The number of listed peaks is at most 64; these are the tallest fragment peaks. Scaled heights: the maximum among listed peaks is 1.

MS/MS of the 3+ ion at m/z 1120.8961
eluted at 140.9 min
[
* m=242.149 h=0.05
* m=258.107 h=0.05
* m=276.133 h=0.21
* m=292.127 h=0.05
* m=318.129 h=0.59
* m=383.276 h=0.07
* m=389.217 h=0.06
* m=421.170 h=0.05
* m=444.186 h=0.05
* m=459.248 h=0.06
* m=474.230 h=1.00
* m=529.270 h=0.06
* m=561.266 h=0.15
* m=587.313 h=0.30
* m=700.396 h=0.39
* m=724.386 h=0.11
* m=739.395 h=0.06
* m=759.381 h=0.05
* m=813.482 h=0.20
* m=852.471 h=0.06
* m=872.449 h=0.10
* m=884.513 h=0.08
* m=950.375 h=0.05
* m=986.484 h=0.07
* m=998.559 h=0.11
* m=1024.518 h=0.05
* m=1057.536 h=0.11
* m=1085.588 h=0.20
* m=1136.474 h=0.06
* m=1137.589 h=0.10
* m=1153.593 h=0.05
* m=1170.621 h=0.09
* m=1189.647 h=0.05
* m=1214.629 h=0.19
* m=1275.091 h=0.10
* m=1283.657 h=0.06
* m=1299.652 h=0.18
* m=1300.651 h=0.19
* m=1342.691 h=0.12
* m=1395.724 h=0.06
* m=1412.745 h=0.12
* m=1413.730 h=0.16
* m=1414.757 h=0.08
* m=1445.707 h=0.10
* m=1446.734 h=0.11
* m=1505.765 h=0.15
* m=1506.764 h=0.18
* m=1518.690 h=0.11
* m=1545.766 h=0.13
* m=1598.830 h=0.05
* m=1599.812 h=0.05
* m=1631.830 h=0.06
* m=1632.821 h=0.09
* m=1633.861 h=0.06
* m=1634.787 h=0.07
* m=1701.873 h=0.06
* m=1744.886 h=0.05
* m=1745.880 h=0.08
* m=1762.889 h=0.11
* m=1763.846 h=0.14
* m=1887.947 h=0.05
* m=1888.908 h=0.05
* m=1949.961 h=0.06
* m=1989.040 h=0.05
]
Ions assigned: 318.129 y3; 474.230 y4; 587.313 y5; 700.396 y6; 813.482 y7; 884.513 y8; 998.559 y9; 1085.588 y10; 1214.629 y11; 1342.691 y12; 1505.765 y13; 1634.787 y14; 1762.889 y16; 276.133 b2; 389.217 b3; 561.266 b5; 872.449 b8; 986.484 b9; 1057.536 b10; 1170.621 b11; 1299.652 b12; 1412.745 b13; 1598.830 b14; 1153.593 b11-NH3; 1395.724 b13-NH3; 242.149 int QL; 258.107 int QE; 292.127 int YQ; 383.276 int LLR; 421.170 int EYQ; 444.186 int WGAE; 1300.651 b12 isotope; 1506.764 y13 isotope
Ranked matches:
- FQLGDPTLNALEIWGAEYQESNALLLRPSD [0.99]
PTMs: none; Elemental formula: C151H230N38O49; Error: -0.3 ppm; Matched intensity: 70%; Backbone bonds with an ion: 22 of 29; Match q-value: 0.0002; Precursor neutral mass: 3359.666 Da; Order taken from the database: F1-Q2, G4-D5, P6-L8, G15-A16, P28-D30

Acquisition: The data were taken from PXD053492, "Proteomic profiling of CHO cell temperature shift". Species sampled: Cricetulus griseus. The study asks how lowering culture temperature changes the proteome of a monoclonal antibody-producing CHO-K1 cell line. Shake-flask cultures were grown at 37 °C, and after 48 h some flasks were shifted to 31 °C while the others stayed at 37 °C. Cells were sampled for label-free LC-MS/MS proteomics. Recorded for this sample: strain: CHO-K1 (monoclonal antibody producing); material: cells; medium: SFM-II; treatment: 37 °C (no shift). Protease used: trypsin. Peptides were fragmented with HCD and the spectra were recorded on Orbitrap Eclipse.